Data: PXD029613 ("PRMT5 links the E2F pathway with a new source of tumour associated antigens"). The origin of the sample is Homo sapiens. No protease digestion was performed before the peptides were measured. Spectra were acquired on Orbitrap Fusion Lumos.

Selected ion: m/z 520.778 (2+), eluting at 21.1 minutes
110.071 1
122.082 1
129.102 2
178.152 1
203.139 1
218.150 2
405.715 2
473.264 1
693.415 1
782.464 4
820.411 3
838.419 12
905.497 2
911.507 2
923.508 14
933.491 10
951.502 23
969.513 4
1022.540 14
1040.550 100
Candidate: EEARKSHLA
Confidence: confident
Modified residues: none
Calculated mass: 1039.5411 Da
Bonds covered: 4 of 8
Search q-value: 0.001
Source protein: Apoptotic chromatin condensation inducer in the nucleus (ACIN1, Q9UKV3)
Position in protein: 345-353
Protein's organism: Homo sapiens
Fragment ions:
110.071 imm. H
203.139 y2
693.415 y6-18
782.464 y7
820.411 b7-18
838.419 b7
911.507 y8
923.508 a8
933.491 b8-18
951.502 b8
1040.550 prec